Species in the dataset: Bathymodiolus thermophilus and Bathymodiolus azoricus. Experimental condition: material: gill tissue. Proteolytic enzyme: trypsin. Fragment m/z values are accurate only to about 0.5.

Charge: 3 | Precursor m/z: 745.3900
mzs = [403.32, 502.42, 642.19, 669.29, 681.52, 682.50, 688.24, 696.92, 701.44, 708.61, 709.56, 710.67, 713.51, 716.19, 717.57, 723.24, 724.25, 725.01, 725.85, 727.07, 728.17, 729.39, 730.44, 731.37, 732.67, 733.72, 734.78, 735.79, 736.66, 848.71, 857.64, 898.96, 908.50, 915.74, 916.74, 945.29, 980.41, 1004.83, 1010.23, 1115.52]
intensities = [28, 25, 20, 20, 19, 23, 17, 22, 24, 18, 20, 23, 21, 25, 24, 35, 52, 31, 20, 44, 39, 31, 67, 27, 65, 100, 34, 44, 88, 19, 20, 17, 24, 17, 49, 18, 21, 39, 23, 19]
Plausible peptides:
#1 SQLTTTIAEGLSQATTEVQQK [90%]
PTMs: none; Share of listed intensity explained: 18%; Cleavages seen: 5 of 20; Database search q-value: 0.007; Observed mass: 2233.148 Da
Peak labels: 403.32 y3; 502.42 y4; 732.67 y6; 1010.23 y19²⁺; 1115.52 b11; 916.74 b18²⁺; 717.57 a7